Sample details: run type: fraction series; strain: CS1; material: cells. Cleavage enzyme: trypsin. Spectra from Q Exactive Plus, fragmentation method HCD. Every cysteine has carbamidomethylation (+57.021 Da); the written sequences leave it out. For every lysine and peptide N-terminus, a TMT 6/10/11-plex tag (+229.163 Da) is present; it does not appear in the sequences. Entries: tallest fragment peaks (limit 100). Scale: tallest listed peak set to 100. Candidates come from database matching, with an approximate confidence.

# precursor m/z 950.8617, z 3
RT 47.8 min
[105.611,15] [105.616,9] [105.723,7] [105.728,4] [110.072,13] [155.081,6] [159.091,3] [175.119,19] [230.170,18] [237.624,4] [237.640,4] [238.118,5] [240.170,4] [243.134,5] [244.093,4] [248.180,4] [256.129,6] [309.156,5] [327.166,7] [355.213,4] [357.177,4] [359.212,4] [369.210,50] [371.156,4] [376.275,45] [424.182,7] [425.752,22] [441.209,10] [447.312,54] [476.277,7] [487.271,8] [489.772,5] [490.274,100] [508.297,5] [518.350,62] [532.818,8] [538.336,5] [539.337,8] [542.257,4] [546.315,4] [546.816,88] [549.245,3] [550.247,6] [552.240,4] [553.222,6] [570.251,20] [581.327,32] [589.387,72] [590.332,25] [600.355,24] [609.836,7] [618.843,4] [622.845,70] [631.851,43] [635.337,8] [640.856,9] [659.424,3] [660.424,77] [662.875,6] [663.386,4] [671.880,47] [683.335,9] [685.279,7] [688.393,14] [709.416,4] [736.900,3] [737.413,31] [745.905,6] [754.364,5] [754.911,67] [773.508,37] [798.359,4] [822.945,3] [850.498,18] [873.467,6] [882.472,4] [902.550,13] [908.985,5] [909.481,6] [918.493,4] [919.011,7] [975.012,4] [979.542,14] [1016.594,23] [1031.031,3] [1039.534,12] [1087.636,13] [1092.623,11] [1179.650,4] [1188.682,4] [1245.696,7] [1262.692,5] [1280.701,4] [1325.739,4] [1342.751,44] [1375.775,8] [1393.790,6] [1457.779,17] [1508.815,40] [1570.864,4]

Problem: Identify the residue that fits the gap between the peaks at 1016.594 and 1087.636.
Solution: Subtraction gives 71.042, which matches the residue mass of alanine (A) (71.037).

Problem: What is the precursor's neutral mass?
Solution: 2849.563 Da; that is (m/z − 1.00728) times 3.

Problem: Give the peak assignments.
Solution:
110.07 imm. H
155.08 internal PG
230.17 tag ion
238.12 internal PGT-H2O
243.13 internal IE
244.09 internal NE
256.13 internal PGT
327.17 internal PGTA
357.18 internal NEL
359.21 b1
369.21 b5++
371.16 internal DPGT
376.28 y1
425.75 b6++
441.21 internal PGTAN
447.31 y2
487.27 b3
490.27 b7++
518.35 y3
546.82 b8++
570.25 internal PGTANE
581.33 b9-H2O++
589.39 y4
590.33 b9++
600.36 b4
631.85 b10-H2O++
640.86 b10++
660.42 y5
662.88 y12-H2O++
671.88 y12++
688.39 b11-H2O++
709.42 a5
737.41 b5
745.91 b12-H2O++
754.91 b12++
773.51 y6
822.95 b14-H2O++
850.50 b6
873.47 b15-H2O++
882.47 b15++
902.55 y7
908.99 b16-H2O++
909.48 b16-H2O++ M+1
975.01 b17++
979.54 b7
1016.59 y8
1039.53 b18++
1087.64 y9
1092.62 b8
1179.65 b9
1188.68 y10
1245.70 y11
1262.69 b10-H2O
1280.70 b10
1342.75 y12
1375.78 b11-H2O
1393.79 b11
1457.78 y13
1508.82 b12
1570.86 y14

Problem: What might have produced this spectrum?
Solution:
1. EGALHIELSTIDPGTANELAAAAK | confident

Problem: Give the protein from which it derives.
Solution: NAD(P)-dependent oxidoreductase (DQK91_14375, A0A6P1ZEQ8), residues 87 to 110.

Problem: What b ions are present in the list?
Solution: b1, b3, b4, b5, b6, b7, b8, b9, b10, b11, b12, b15, b17 and b18.

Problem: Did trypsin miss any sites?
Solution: No, none.

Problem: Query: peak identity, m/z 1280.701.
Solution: The ion b10 gives the peak at m/z 1280.701; it corresponds to the first 10 residues (EGALHIELST), charge 1+.